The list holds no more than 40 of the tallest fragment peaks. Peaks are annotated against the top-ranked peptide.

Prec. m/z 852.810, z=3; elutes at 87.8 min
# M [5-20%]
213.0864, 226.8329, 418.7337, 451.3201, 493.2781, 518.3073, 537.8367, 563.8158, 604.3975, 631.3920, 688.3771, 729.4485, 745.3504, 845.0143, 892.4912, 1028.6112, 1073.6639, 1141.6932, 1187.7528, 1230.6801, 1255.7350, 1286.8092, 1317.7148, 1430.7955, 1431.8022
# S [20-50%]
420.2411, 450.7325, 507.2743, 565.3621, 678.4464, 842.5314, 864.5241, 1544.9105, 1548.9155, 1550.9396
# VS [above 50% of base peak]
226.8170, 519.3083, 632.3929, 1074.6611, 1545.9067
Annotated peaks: 892.4912 (y8), 1230.6801 (y11), 1317.7148 (y12), 1430.7955 (y13), 688.3771 (b3), 450.7325 (b5²⁺), 507.2743 (b6²⁺), 563.8158 (b7²⁺), 1431.8022 (y13+i)
Candidate sequences:
- [+304.2071]-M[+15.9949]VHPDIILSPQLFGSEILAR [0.90]
Mods: a TMTpro tag on the N-terminus and oxidation on M1
Intensity explained: 13%
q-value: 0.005
Observed mass: 2555.408 Da
Stretches of unproven order: M1-H3, P4-D5, P10-L12, F13-R20
Probably co-isolated: [+304.2071]-DVLPLWLNK[+304.2071], charge 2, m/z 853.53; its peaks: 451.3201 (y1), 519.3083 (b2), 565.3621 (y2), 632.3929 (b3), 678.4464 (y3), 729.4485 (b4), 842.5314 (b5), 864.5241 (y4), 1028.6112 (b6), 1074.6611 (y6), 1141.6932 (b7), 1187.7528 (y7), 1255.7350 (b8), 1286.8092 (y8)

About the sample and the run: For digestion, trypsin was used. Spectrometer: Orbitrap Fusion Lumos.